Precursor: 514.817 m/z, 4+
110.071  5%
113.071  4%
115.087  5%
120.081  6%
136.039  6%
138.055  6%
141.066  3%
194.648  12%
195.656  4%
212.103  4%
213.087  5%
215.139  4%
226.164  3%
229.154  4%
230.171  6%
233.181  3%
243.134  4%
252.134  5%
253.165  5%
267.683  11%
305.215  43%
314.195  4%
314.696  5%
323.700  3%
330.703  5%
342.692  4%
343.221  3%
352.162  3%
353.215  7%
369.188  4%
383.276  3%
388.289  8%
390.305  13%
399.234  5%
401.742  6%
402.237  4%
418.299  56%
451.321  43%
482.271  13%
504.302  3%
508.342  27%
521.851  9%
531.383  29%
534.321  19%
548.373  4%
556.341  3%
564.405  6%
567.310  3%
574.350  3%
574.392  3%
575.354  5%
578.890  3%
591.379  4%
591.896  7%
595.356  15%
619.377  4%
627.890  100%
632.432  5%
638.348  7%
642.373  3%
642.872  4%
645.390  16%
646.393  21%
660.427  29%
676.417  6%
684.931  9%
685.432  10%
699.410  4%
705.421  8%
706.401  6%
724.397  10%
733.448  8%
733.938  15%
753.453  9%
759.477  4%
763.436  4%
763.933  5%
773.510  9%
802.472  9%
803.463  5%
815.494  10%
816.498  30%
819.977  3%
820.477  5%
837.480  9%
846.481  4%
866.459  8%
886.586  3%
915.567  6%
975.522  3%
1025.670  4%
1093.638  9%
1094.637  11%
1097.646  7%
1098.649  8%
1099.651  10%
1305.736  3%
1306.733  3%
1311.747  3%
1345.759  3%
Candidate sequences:
1. [TMTpro]-ILELLRPDPNT[Dehydrated]GK[TMTpro] - 90%
Modified residues: a TMTpro tag on the N-terminus, dehydration on T11 and a TMTpro tag on K13; Monoisotopic mass: 2055.2338 Da; Bond coverage: 11 of 12; Protein: Splicing factor 3B subunit 3 (SF3B3, Q15393); Protein positions: 37-49; Taxon: Homo sapiens; Measured neutral mass: 2055.239 Da; Order not fixed by the main ion series: P7-D8
Explained peaks:
113.07  int. T[Dehydrated]G-CO
141.07  int. T[Dehydrated]G
212.10  int. PN
213.09  int. PD
215.14  int. LE-CO
226.16  y1^2
243.13  int. LE
305.22  intact tag
352.16  int. PNT[Dehydrated]G
353.22  y4^2
369.19  int. RPD
383.28  int. LLR
390.31  a1
401.74  y5^2
418.30  b1
451.32  y1
482.27  int. LRPD
508.34  y2
521.85  b6^2
531.38  b2
574.35  y3-NH3
591.38  y3
619.38  b8-NH3^2
627.89  b8^2
632.43  a3
642.37  y9^2
642.87  y9^2 13C
660.43  b3
676.42  b9^2
705.42  y4
763.44  y11^2
763.93  y11^2 13C
773.51  b4
802.47  y5
803.46  b12^2
819.98  y12^2
820.48  y12^2 13C
886.59  b5
1025.67  b6-NH3

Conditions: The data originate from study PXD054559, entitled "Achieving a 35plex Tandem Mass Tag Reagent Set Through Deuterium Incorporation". Origin (species): Homo sapiens. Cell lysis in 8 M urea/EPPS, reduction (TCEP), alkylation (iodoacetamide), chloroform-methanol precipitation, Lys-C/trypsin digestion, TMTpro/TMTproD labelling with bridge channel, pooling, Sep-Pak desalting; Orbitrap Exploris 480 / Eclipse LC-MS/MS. The sample: material: cells. Proteins were subjected to digestion with trypsin. Peptides were fragmented with HCD.